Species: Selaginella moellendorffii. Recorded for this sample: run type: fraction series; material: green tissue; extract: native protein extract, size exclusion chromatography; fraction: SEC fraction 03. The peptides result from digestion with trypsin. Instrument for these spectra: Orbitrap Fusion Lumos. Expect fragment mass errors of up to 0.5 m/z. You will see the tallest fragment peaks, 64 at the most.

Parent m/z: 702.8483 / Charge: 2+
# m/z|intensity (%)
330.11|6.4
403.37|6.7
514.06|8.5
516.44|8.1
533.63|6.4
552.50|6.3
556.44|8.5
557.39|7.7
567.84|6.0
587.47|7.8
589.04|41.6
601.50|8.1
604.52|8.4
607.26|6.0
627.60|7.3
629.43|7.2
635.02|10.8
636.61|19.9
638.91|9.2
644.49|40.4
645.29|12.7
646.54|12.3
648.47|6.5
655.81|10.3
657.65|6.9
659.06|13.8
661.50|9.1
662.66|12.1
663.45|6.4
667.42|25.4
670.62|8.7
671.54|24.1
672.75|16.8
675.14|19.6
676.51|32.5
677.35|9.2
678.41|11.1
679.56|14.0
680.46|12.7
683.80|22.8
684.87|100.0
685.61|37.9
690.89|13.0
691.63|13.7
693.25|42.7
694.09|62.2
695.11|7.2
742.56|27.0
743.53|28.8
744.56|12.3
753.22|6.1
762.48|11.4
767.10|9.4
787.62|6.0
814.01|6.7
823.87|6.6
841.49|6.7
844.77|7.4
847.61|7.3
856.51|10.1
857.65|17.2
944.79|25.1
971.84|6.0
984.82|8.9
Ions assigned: 330.11 b3-H2O; 403.37 y3; 516.44 y4; 587.47 y5; 627.60 y6-NH3; 644.49 y6; 694.09 p-H2O++; 743.53 y7; 744.56 y7 13C; 857.65 y8; 944.79 y9
Suggested sequence: EM(ox)ALSNVGALNNR, 99%
Mass error: -0.5 ppm
Matched intensity: 22%
Backbone bonds with an ion: 7 of 12
Neutral mass: 1403.682 Da